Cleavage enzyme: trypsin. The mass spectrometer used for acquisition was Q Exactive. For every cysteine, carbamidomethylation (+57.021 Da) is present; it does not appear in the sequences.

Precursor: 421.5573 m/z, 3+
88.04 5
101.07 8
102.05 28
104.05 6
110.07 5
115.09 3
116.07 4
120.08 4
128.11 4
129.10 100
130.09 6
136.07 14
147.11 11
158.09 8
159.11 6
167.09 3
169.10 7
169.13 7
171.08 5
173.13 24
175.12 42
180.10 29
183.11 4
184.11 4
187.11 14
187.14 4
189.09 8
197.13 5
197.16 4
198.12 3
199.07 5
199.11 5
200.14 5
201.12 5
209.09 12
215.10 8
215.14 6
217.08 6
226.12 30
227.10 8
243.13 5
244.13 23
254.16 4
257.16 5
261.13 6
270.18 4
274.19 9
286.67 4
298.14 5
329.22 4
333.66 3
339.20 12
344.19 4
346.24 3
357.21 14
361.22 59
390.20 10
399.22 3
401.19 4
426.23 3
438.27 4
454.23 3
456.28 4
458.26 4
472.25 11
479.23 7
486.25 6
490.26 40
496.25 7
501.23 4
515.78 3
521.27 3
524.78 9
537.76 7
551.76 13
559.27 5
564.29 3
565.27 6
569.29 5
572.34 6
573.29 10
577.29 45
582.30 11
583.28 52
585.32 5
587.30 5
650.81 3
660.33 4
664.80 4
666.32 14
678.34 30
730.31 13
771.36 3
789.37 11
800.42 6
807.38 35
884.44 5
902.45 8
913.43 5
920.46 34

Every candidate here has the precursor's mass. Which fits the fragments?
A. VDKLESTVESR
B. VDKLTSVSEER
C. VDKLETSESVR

VDKLETSESVR, option C. The b and y ions that match come to 10 for A, 7 for B and 13 for C.

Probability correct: 99%
Explained peaks:
  88.04 immonium D
  102.05 immonium E
  158.09 y1-NH3
  175.12 y1
  187.11 a2
  215.10 b2
  257.16 y2-NH3
  274.19 y2
  344.19 y3-NH3
  357.21 internal DKL
  361.22 y3
  438.27 b4-H2O
  456.28 b4
  472.25 y4-H2O
  486.25 internal DKLE
  490.26 y4
  515.78 y9-H2O²⁺
  524.78 y9²⁺
  573.29 y10-H2O²⁺
  577.29 y5
  582.30 y10²⁺
  585.32 b5
  660.33 y6-H2O
  678.34 y6
  789.37 y7-H2O
  807.38 y7
  920.46 y8